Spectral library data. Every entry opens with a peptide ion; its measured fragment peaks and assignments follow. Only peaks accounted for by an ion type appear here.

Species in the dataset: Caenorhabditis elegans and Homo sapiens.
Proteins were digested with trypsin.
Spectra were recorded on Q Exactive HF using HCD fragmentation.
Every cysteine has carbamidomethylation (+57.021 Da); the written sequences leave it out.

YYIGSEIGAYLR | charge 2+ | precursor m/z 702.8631
101.071	54	internal GA-28
102.055	38	imm(E)
129.066	21	internal GA
136.076	999	imm(Y)
158.092	33	y1-17
171.113	48	internal IG
175.119	184	y1
215.139	33	internal EI-28
240.134	30	internal IGS-18
243.136	28	internal EI
249.159	82	internal YI-28
258.145	35	internal IGS
271.176	39	y2-17
277.155	42	internal YI
299.139	790	a2
327.134	323	b2
387.189	35	internal IGSE
405.214	24	internal IGAY
434.241	18	y3-17
451.268	24	y3
579.326	207	y5
692.413	134	y6
821.446	58	y7
908.484	97	y8
965.507	506	y9
1078.589	359	y10
1241.646	24	y11
Reliability: 99%

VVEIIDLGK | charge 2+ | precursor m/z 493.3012
72.081	681	imm(V)
84.045	90	imm(E-18)
84.081	184	imm(K-17)
86.097	999	imm(L/I)
88.040	89	imm(D)
101.108	35	imm(K)
102.055	91	imm(E)
129.103	243	y1-18
130.087	171	y1-17
147.113	276	y1
171.149	701	a2
186.125	35	y2-18
187.108	41	y2-17
199.145	213	b2
204.134	125	y2
317.218	154	y3
328.188	42	b3
342.202	99	internal VEI
432.248	114	y4
471.248	74	internal EIID
545.332	89	y5
658.416	74	y6
769.450	28	y7-18
787.458	121	y7
Reliability: 99%

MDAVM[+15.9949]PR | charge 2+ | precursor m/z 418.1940
70.066	229	imm(P)
72.081	586	imm(V)
88.040	82	imm(D)
104.053	614	imm(M)
112.087	84	imm(R-17)
158.093	122	y1-17
175.119	999	y1
219.080	88	a2
247.075	150	b2
255.145	120	y2-17
272.171	111	y2
318.112	64	b3
525.315	230	y5-64
589.316	145	y5
640.342	274	y6-64
704.336	179	y6
Reliability: 98%

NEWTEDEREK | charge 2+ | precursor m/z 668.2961
102.056	460	imm(E)
129.103	750	y1-18
130.087	407	y1-17
147.113	991	y1
159.091	935	imm(W)
216.098	980	a2
226.082	372	b2-18
227.066	105	b2-17
244.093	999	b2
258.147	116	y2-18
430.170	237	b3
432.257	145	y3
453.711	94	y7^2+
538.239	188	y8-17^2+
546.744	242	y8^2+
561.300	446	y4
602.271	94	y9-18^2+
659.296	91	parent-18^2+
659.786	90	parent-17^2+
676.324	257	y5
787.364	77	y6-18
805.375	353	y6
888.405	100	y7-18
906.420	890	y7
1075.489	82	y8-17
1092.491	584	y8
Reliability: 99%

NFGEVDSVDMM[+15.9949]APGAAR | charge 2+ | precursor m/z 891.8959
175.119	445	y1
234.124	999	a2
245.092	156	b2-17
246.155	146	y2
262.119	802	b2
286.139	105	internal GEV
319.139	324	b3
334.140	167	internal FGE
374.213	86	y4
420.189	140	a4
431.156	174	b4-17
448.181	296	b4
454.241	124	y5-17
471.268	686	y5
542.303	342	y6
625.344	96	y7-64
689.339	181	y7
756.384	259	y8-64
820.388	269	y8
871.413	336	y9-64
935.408	383	y9
970.477	130	y10-64
1034.481	119	y10
1057.511	250	y11-64
1121.499	269	y11
1172.536	527	y12-64
1236.543	458	y12
1271.602	258	y13-64
1335.592	194	y13
1521.655	166	y15
Reliability: 95%